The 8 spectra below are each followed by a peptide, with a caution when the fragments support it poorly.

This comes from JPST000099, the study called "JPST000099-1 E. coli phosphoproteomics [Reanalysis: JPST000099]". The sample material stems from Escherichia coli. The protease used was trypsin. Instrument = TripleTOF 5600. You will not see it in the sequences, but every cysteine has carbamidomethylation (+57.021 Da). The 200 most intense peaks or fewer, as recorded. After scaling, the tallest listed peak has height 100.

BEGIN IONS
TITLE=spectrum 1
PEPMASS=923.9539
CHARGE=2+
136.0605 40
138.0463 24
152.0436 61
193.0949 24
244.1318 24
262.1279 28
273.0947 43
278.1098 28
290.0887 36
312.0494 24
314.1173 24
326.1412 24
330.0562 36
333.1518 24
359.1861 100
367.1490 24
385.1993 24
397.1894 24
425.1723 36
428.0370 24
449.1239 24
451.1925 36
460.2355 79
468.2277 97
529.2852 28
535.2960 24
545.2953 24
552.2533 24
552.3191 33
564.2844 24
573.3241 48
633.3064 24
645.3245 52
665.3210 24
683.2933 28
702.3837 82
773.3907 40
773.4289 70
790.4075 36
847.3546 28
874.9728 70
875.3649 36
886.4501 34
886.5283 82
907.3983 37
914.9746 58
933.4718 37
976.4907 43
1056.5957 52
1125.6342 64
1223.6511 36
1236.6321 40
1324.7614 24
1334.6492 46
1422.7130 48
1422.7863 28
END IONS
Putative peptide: FGGYAQS(+79.97)GLLAEITPDK (leaning); FGGY(+79.97)AQSGLLAEITPDK (doubtful)
Protein: Maltose/maltodextrin-binding periplasmic protein (malE, P0AEY0)
Peaks accounted for, assuming the first: 359.1861 = y3, 460.2355 = y4, 573.3241 = y5, 773.3907 = y7, 1056.5957 = y10, 1422.7130 = y13, 425.1723 = b4, 244.1318 = y2-H2O, 1125.6342 = y11-H3PO4, 1334.6492 = y12-NH3, 976.4907 = b10-H3PO4, 278.1098 = internal GGY, 451.1925 = internal S(+79.97)GLL

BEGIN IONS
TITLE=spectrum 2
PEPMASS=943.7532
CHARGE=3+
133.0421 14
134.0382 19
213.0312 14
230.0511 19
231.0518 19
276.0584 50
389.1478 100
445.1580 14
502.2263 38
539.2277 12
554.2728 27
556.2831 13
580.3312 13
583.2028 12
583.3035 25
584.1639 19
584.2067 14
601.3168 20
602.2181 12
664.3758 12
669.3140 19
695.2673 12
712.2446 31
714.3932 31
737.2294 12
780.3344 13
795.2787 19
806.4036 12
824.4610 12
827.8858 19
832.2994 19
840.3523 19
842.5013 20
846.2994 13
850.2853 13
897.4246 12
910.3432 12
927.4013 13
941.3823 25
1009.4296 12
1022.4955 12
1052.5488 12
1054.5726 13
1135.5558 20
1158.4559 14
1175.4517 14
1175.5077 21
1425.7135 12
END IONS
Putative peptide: CDLLVIKPDQY(+79.97)QTPVELDDEEDD (tentative); CDLLVIKPDQYQT(+79.97)PVELDDEEDD (tentative)
Protein: Universal stress protein E (uspE, P0AAC2)
Peaks accounted for, assuming the first: 850.2853 = y7, 1175.4517 = y10, 389.1478 = b3, 502.2263 = b4, 714.3932 = b6, 1054.5726 = b9, 827.8858 = b13^2, 832.2994 = y7-H2O, 824.4610 = b7-H2O, 583.3035 = b10-NH3^2, 133.0421 = a1

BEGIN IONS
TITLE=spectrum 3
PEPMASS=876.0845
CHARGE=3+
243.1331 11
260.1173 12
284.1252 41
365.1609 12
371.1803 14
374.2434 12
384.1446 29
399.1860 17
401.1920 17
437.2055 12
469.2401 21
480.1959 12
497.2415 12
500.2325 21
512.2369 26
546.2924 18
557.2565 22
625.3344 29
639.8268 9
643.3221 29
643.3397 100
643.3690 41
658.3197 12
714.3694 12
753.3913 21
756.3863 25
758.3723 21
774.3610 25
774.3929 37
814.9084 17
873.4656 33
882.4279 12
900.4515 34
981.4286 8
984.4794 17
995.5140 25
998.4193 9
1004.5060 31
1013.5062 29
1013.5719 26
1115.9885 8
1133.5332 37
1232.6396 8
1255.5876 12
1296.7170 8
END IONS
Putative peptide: T(+79.97)TDVTGTIELPEGVEMVMPGDNIK (tentative); TT(+79.97)DVTGTIELPEGVEMVMPGDNIK (doubtful); TTDVT(+79.97)GTIELPEGVEMVMPGDNIK (doubtful); TTDVTGT(+79.97)IELPEGVEMVMPGDNIK (doubtful)
Protein: Elongation factor Tu (tufA, P0A6N3)
Peaks accounted for, assuming the first: 374.2434 = y3, 546.2924 = y5, 643.3397 = y6, 774.3929 = y7, 873.4656 = y8, 1004.5060 = y9, 1133.5332 = y10, 758.3723 = y14^2, 814.9084 = y15^2, 998.4193 = b9, 625.3344 = y6-H2O, 756.3863 = y7-H2O, 399.1860 = b4-H3PO4, 500.2325 = b5-H3PO4, 557.2565 = b6-H3PO4, 658.3197 = b7-H3PO4, 900.4515 = b9-H3PO4, 1013.5062 = b10-H3PO4, 284.1252 = internal PEG, 497.2415 = internal PGDNI, 512.2369 = internal PEGVE

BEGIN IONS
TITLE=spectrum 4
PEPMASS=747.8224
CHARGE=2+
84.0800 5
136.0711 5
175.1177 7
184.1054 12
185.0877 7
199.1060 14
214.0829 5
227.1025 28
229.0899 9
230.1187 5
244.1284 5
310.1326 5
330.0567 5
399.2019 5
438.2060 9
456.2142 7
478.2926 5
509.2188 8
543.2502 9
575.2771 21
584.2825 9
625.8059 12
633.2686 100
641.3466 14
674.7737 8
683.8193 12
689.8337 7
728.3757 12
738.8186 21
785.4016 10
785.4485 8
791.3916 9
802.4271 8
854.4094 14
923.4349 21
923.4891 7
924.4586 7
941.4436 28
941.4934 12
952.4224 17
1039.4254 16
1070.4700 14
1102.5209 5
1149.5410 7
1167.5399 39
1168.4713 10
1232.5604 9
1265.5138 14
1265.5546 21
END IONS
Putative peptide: GATPESS(+79.97)GSYGFVR (fairly confident); GATPES(+79.97)SGSYGFVR (doubtful)
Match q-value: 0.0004 | Protein: Antigen 43 (flu, P39180)
Peaks accounted for, assuming the first: 175.1177 = y1, 641.3466 = y5, 728.3757 = y6, 785.4016 = y7, 1039.4254 = y9, 1168.4713 = y10, 1265.5138 = y11, 633.2686 = y11^2, 230.1187 = b3, 456.2142 = b5, 543.2502 = b6, 854.4094 = y8-H3PO4, 941.4436 = y9-H3PO4, 1070.4700 = y10-H3PO4, 1167.5399 = y11-H3PO4, 584.2825 = y11-H3PO4^2, 674.7737 = y12-H2O^2, 438.2060 = b5-H2O, 738.8186 = precursor-H2O^2, 227.1025 = internal PE

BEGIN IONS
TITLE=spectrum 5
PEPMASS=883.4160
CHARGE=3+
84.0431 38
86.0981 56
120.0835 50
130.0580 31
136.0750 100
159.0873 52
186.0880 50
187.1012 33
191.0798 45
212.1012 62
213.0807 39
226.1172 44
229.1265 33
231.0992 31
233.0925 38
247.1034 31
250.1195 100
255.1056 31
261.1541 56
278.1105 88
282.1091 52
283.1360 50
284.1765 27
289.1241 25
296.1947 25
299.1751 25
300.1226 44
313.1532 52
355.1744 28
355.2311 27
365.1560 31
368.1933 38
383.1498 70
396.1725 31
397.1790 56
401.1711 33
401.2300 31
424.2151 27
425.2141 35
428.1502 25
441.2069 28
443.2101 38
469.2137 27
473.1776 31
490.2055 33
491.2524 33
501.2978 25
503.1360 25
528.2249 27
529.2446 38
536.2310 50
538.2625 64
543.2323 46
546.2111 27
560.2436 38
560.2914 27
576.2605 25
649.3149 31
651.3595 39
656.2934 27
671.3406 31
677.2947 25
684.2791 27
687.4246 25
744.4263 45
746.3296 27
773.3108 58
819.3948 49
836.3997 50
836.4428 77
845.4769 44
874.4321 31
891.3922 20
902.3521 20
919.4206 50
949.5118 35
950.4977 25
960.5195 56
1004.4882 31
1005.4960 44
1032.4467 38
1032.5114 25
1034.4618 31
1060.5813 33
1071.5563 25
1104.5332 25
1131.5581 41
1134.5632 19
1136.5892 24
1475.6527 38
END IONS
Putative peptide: NYPDSTYLPNANYWLGQLNYNK (fairly confident)
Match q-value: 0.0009 | Protein: Cell division coordinator CpoB (cpoB, P45955)
Peaks accounted for: 261.1541 = y2, 424.2151 = y3, 538.2625 = y4, 836.4428 = y7, 949.5118 = y8, 278.1105 = b2, 819.3948 = y7-NH3, 1034.4618 = b9-NH3, 250.1195 = a2, 84.0431 = imm(Q-NH3), 86.0981 = imm(L/I), 136.0750 = imm(Y)

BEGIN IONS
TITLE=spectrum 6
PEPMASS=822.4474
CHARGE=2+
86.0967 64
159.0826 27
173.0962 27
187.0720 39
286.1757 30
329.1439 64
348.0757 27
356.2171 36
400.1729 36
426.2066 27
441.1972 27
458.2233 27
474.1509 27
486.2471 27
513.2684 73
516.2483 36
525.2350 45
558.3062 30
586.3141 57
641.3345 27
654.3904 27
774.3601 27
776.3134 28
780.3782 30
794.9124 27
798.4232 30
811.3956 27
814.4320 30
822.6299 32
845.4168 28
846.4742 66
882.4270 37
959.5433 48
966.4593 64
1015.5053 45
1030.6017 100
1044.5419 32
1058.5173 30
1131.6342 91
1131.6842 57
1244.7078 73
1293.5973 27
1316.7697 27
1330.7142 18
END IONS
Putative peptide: GAEAALTALEMINVLK (fairly confident)
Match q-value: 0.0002 | Protein: 6,7-dimethyl-8-ribityllumazine synthase (ribH, P61717)
Peaks accounted for: 846.4742 = y7, 959.5433 = y8, 1030.6017 = y9, 1131.6342 = y10, 1244.7078 = y11, 329.1439 = b4, 400.1729 = b5, 513.2684 = b6, 798.4232 = b9, 1058.5173 = b11, 286.1757 = internal ALT, 86.0967 = imm(L/I)

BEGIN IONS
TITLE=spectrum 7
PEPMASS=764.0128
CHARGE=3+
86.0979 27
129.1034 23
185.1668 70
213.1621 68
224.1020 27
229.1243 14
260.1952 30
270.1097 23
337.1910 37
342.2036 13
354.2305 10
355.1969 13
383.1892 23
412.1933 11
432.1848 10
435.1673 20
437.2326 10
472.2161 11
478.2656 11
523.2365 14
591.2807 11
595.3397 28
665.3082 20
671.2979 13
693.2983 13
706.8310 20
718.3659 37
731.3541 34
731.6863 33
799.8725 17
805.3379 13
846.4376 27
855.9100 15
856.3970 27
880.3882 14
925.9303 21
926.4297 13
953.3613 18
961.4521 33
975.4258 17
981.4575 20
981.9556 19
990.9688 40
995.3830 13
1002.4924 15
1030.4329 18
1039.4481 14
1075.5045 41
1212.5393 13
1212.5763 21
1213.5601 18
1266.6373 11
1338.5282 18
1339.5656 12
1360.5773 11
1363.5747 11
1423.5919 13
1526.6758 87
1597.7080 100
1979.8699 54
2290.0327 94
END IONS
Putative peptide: VLES(+79.97)AIANAEHNDGADIDDLK (confident)
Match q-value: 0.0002 | Protein: Large ribosomal subunit protein uL22 (rplV, P61177)
Peaks accounted for: 260.1952 = y2, 718.3659 = y6, 846.4376 = y8, 961.4521 = y9, 1075.5045 = y10, 1212.5393 = y11, 671.2979 = y12^2, 706.8310 = y13^2, 1526.6758 = y14, 1597.7080 = y15, 855.9100 = y16^2, 1039.4481 = y19^2, 693.2983 = y19^3, 213.1621 = b2, 342.2036 = b3, 665.3082 = b12^2, 129.1034 = y1-H2O, 472.2161 = y9-H2O^2, 925.9303 = y18-H3PO4^2, 1979.8699 = y19-H3PO4, 1030.4329 = y19-H2O^2, 595.3397 = b6-H3PO4, 185.1668 = a2, 731.3541 = precursor-H3PO4^3, 2290.0327 = precursor, 86.0979 = imm(L/I), 731.6863 = precursor-H3PO4^3 isotope, 926.4297 = y18-H3PO4^2 isotope

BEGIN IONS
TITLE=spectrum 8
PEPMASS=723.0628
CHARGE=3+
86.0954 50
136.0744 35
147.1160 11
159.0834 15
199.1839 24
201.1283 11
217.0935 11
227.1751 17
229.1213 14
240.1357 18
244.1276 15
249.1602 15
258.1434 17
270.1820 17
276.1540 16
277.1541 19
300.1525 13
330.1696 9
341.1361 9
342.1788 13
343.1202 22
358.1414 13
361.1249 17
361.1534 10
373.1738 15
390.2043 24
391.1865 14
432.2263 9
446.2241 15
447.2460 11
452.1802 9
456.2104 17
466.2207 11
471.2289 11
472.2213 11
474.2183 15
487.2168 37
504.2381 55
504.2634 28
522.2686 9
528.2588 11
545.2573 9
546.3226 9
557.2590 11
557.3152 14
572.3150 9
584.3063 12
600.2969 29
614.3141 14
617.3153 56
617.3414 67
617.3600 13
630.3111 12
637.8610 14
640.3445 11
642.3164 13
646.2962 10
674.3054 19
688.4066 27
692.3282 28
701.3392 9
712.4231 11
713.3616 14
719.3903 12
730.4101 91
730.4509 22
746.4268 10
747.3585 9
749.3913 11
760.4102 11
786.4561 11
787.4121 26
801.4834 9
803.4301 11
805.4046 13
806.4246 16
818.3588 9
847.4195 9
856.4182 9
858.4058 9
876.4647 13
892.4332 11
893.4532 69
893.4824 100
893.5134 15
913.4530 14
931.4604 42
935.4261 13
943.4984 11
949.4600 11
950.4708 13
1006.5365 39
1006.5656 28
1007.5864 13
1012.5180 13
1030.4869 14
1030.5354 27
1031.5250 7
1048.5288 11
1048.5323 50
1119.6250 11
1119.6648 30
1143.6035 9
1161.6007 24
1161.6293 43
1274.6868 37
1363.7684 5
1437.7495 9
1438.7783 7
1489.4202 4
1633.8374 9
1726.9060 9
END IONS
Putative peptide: SGTDIAFLSGVLLYLLNNEK (confident)
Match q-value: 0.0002 | Protein: Formate dehydrogenase-O major subunit (fdoG, P32176)
Peaks accounted for: 276.1540 = y2, 390.2043 = y3, 504.2381 = y4, 617.3153 = y5, 730.4101 = y6, 893.4824 = y7, 447.2460 = y7^2, 1006.5656 = y8, 1119.6250 = y9, 474.2183 = b5, 545.2573 = b6, 692.3282 = b7, 805.4046 = b8, 892.4332 = b9, 949.4600 = b10, 1048.5323 = b11, 1161.6293 = b12, 1274.6868 = b13, 1437.7495 = b14, 258.1434 = y2-H2O, 373.1738 = y3-NH3, 487.2168 = y4-NH3, 600.2969 = y5-NH3, 803.4301 = y14-NH3^2, 343.1202 = b4-H2O, 456.2104 = b5-H2O, 674.3054 = b7-H2O, 787.4121 = b8-H2O, 931.4604 = b10-H2O, 1030.5354 = b11-H2O, 1143.6035 = b12-H2O, 446.2241 = a5, 227.1751 = internal LL, 244.1276 = internal SGV, 249.1602 = internal LY-CO, 270.1820 = internal GVL, 277.1541 = internal LY, 300.1525 = internal DIA, 342.1788 = internal LNN, 86.0954 = imm(L/I), 136.0744 = imm(Y), 950.4708 = b10 isotope